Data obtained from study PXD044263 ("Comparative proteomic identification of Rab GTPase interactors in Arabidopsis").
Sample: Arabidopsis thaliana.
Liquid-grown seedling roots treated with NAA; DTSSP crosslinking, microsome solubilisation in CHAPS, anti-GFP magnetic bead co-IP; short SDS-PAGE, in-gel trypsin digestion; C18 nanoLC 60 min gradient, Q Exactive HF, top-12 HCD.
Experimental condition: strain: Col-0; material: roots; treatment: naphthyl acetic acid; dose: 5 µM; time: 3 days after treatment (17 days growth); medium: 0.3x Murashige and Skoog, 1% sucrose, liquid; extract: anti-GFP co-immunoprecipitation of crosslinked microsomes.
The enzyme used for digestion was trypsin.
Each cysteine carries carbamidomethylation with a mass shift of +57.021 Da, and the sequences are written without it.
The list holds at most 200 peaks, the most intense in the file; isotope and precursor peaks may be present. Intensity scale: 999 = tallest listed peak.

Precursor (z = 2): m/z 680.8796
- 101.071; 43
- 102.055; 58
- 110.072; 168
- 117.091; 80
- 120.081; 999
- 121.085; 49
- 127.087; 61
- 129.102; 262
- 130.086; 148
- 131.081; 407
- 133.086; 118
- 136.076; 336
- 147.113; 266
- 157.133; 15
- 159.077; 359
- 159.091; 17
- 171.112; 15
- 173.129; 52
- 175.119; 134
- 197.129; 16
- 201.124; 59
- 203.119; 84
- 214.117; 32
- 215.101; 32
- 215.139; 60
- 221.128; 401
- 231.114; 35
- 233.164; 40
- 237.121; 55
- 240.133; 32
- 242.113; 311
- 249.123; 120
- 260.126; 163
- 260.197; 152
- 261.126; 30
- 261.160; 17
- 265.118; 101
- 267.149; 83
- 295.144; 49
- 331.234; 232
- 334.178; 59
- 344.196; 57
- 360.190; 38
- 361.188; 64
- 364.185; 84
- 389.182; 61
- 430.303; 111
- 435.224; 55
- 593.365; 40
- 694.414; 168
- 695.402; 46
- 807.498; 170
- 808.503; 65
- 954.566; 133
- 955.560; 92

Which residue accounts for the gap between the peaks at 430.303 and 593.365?
A gap of 163.062 fits tyrosine (Y), residue mass 163.063.

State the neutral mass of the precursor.
The neutral mass is 1359.745 Da, from (m/z − 1.00728) × 2.

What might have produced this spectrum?
SATFFLTYVALK 99%

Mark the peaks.
147.113: y1 | 260.197: y2 | 331.234: y3 | 430.303: y4 | 593.365: y5 | 694.414: y6 | 807.498: y7 | 954.566: y8 | 159.077: b2 | 260.126: b3 | 129.102: y1-H2O | 130.086: y1-NH3 | 242.113: b3-H2O | 389.182: b4-H2O | 131.081: a2 | 171.112: internal VA | 197.129: internal LT-H2O | 215.139: internal LT | 221.128: internal TF-CO | 231.114: internal TF-H2O | 233.164: internal FL-CO | 249.123: internal TF | 261.160: internal FL | 265.118: internal TY | 267.149: internal FF-CO | 295.144: internal FF | 334.178: internal YVA | 364.185: internal TYV | 435.224: internal TYVA | 120.081: imm. F | 136.076: imm. Y | 121.085: imm. F isotope | 808.503: y7 isotope

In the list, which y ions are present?
y1, y2, y3, y4, y5, y6, y7 and y8.

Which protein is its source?
Hyperosmolality-gated Ca2+ permeable channel 3.1 (OSCA3.1, Q9C8G5), residues 501 to 512; the same sequence is also encoded elsewhere (other genes: 2).

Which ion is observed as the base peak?
Peak m/z 120.081 -> imm. F: the immonium ion of phenylalanine.